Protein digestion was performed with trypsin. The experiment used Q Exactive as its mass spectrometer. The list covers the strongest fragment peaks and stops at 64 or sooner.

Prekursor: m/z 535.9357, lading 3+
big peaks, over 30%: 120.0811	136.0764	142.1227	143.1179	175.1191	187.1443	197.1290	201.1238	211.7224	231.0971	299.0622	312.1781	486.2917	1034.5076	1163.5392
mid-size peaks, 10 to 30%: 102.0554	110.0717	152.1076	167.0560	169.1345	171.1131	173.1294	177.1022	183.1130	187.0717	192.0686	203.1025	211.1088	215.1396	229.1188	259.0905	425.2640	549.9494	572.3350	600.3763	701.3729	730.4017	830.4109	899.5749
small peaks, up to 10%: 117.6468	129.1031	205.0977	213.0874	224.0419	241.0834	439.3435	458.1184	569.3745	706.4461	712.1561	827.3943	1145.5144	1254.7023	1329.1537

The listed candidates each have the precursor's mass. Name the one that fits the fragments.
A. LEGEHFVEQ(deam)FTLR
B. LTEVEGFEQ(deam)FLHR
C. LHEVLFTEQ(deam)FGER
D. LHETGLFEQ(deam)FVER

B, which is LTEVEGFEQ(deam)FLHR. The counts of b and y ions that match are 1 for A, 9 for B, 1 for C and 1 for D.

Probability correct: 99%
What each peak is: 102.0554 is imm E, 110.0717 is imm H, 120.0811 is imm F, 175.1191 is y(1), 187.1443 is a(2), 197.1290 is b(2)-H2O, 215.1396 is b(2), 312.1781 is y(2), 425.2640 is y(3), 572.3350 is y(4), 701.3729 is y(5), 830.4109 is y(6), 1034.5076 is y(8), 1163.5392 is y(9)